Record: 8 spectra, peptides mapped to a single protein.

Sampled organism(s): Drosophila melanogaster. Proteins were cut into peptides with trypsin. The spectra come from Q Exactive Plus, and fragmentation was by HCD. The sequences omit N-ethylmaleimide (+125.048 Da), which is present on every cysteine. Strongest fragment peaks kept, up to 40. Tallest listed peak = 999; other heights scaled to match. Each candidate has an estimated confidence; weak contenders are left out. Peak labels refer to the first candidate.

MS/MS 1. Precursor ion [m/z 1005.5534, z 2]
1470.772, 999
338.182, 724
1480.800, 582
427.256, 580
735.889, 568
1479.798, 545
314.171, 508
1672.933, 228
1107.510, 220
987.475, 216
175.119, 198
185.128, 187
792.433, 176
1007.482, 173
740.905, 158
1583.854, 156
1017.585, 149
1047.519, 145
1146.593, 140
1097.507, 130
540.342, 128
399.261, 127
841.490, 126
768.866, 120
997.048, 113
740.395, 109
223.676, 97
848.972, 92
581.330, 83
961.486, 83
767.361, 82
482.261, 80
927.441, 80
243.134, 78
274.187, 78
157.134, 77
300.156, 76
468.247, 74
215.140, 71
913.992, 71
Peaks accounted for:
157.134  a2
175.119  y1
185.128  b2
215.140  int(LE-CO)
243.134  int(LE)
314.171  b3
338.182  y2
399.261  a4
427.256  b4
540.342  b5
735.889  y12^2
792.433  y13^2
848.972  y14^2
997.048  parent-NH3^2
1047.519  y8
1146.593  y9
1470.772  y12
1583.854  y13
1672.933  b15
Ranked matches:
* ALEILPNLVSHKIEDYR [99%]

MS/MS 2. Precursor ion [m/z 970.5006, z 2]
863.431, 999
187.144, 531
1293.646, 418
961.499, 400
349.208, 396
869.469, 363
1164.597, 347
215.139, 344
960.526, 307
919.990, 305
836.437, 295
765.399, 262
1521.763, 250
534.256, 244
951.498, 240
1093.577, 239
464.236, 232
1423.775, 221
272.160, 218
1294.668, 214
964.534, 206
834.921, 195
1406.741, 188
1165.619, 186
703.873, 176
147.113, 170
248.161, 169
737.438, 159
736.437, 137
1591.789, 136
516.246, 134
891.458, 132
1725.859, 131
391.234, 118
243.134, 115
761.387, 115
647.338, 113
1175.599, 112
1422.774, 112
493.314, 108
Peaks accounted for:
147.113  y1
187.144  a2
215.139  b2
243.134  int(IE)
248.161  y2
272.160  b3
349.208  y3
464.236  y4
516.246  b5-H2O
534.256  b5
647.338  b6
703.873  y13^2
761.387  y14^2
765.399  y7
834.921  y15^2
836.437  y8
863.431  y16^2
961.499  parent-H2O^2
964.534  y9
1093.577  y10
1175.599  b11
1293.646  y12
1406.741  y13
1521.763  y14
1591.789  b15
1725.859  y16
Ranked matches:
* TIGFDIEAEKASTIDTTK [99%]

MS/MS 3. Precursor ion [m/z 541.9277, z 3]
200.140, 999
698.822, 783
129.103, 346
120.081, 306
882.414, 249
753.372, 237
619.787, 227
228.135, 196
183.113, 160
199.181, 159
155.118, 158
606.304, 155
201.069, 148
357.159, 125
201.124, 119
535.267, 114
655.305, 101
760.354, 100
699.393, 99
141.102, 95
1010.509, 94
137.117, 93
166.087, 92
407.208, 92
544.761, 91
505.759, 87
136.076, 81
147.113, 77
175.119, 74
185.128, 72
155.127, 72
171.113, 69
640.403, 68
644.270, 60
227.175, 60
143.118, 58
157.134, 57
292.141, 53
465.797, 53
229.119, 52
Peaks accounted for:
120.081  F immonium
175.119  y1
183.113  int(IS-H2O)
200.140  a2
201.124  int(IS)
228.135  b2
357.159  int(CK)
407.208  y3
505.759  y8^2
535.267  y4
606.304  y5
619.787  y9^2
655.305  y10^2
698.822  y11^2
753.372  y6
882.414  y7
1010.509  y8
Ranked matches:
* NISACKEFAQTMR [99%]

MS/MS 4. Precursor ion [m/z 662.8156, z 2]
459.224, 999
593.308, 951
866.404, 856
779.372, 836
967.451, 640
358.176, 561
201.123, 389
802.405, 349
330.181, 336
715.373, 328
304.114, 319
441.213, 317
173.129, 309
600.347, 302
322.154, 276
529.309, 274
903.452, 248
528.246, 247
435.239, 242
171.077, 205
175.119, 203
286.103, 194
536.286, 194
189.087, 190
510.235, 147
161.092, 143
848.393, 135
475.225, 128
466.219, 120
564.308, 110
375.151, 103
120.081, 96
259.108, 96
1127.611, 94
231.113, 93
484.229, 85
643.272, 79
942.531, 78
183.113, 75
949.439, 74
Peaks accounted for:
120.081  F immonium
161.092  int(TS-CO)
171.077  int(TS-H2O)
173.129  int(VT-CO)
175.119  y1
183.113  int(VT-H2O)
189.087  int(TS)
201.123  int(VT)
231.113  a2
259.108  b2
286.103  int(TSD-H2O)
304.114  int(TSD)
322.154  y2
330.181  a3
358.176  b3
375.151  int(TSDA)
435.239  y3
441.213  b4-H2O
459.224  b4
475.225  y9-H2O^2
484.229  y9^2
528.246  b5-H2O
529.309  y5-CH4SO
536.286  y4
593.308  y5
600.347  y6-CH4SO
643.272  b6-H2O
715.373  y7-CH4SO
779.372  y7
802.405  y8-CH4SO
848.393  y8-H2O
866.404  y8
903.452  y9-CH4SO
949.439  y9-H2O
967.451  y9
Ranked matches:
* [Gln->pyro-Glu]-QFVTSDAGTIM[Oxidation]R [99%]

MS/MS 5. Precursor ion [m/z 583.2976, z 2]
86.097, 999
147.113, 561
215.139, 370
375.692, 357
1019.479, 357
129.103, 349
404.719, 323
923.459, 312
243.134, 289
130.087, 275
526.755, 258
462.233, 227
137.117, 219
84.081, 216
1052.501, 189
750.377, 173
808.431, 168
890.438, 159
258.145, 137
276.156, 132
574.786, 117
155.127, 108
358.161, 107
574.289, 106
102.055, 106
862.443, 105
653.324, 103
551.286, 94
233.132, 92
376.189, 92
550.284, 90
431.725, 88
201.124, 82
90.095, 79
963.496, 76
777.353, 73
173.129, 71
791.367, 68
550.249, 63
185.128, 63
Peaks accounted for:
84.081  K-NH3 immonium
86.097  L/I immonium
102.055  E immonium
129.103  y1-H2O
130.087  y1-NH3
147.113  y1
215.139  a2
243.134  b2
258.145  y2-H2O
276.156  y2
358.161  b3
404.719  y6^2
462.233  y7^2
526.755  y8^2
574.289  parent-H2O^2
574.786  parent-NH3^2
791.367  b6
808.431  y6
862.443  a7
890.438  b7
923.459  y7
1019.479  b8
1052.501  y8
Ranked matches:
* IEDYRNVEK [99%]

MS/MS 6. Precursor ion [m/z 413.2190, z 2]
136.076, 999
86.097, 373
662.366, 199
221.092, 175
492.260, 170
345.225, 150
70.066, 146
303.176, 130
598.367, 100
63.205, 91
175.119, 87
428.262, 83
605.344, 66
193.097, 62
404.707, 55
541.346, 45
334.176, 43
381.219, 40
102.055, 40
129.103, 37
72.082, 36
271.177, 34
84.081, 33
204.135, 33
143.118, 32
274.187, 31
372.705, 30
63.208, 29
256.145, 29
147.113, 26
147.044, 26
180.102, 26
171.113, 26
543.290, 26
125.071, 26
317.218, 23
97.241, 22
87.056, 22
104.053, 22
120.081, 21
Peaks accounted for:
72.082  V immonium
86.097  L/I immonium
104.053  M immonium
136.076  Y immonium
143.118  int(GL-CO)
171.113  int(GL)
175.119  y1
193.097  a2
221.092  b2
271.177  y5-CH4SO^2
274.187  y2
303.176  y5^2
334.176  b3
345.225  y3
381.219  parent-CH4SO^2
404.707  parent-NH3^2
428.262  y4-CH4SO
492.260  y4
541.346  y5-CH4SO
598.367  y6-CH4SO
605.344  y5
662.366  y6
Ranked matches:
* YGLM[Oxidation]AVR [99%]

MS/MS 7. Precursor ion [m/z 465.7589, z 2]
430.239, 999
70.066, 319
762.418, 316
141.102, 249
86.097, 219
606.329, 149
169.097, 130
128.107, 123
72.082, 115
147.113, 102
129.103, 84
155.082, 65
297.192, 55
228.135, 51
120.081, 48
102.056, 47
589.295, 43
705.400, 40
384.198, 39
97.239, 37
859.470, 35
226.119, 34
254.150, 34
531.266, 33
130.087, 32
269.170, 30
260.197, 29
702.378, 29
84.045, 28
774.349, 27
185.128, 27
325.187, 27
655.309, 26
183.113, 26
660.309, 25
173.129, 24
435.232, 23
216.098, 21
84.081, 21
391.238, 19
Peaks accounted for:
70.066  P immonium
72.082  V immonium
84.045  Q-NH3 immonium
84.081  K-NH3 immonium
86.097  L/I immonium
129.103  y1-H2O
130.087  y1-NH3
141.102  a2
147.113  y1
155.082  int(PG)
169.097  b2
216.098  int(SQ)
226.119  b3
254.150  int(PGV)
260.197  y2
297.192  a4
325.187  b4
391.238  y3
430.239  y8^2
606.329  y5
705.400  y6
762.418  y7
859.470  y8
Ranked matches:
* APGVSQMLK [99%]

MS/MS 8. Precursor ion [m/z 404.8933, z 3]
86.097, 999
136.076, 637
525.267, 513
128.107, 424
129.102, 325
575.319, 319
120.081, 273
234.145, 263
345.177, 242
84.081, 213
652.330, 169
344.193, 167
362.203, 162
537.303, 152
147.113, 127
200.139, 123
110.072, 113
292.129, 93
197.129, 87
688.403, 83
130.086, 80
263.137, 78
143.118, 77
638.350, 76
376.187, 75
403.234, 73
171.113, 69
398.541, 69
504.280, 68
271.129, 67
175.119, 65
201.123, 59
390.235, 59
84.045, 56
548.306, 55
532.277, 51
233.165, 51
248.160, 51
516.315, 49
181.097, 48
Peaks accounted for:
84.045  Q-NH3 immonium
84.081  K-NH3 immonium
86.097  L/I immonium
120.081  F immonium
129.102  y1-H2O
130.086  y1-NH3
136.076  Y immonium
147.113  y1
200.139  b2
234.145  y2
263.137  y4^2
292.129  int(YQ)
344.193  y3-H2O
345.177  y3-NH3
362.203  y3
376.187  int(LFD)
504.280  int(KLFD)
525.267  y4
575.319  b5
638.350  y5
688.403  b6
Ranked matches:
* AKLFDLYQSK [99%]

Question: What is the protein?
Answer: T-complex protein 1 subunit theta (CCT8, Q7K3J0).

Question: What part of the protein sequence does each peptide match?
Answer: APGVSQMLK (8-16), NISACKEFAQTMR (32-44), QFVTSDAGTIMR (63-74), ALEILPNLVSHKIEDYR (139-155), IEDYRNVEK (151-159), YGLMAVR (308-314), TIGFDIEAEKASTIDTTK (478-495), AKLFDLYQSK (496-505).

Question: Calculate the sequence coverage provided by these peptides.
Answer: That is 90 of 546 residues, so 16%.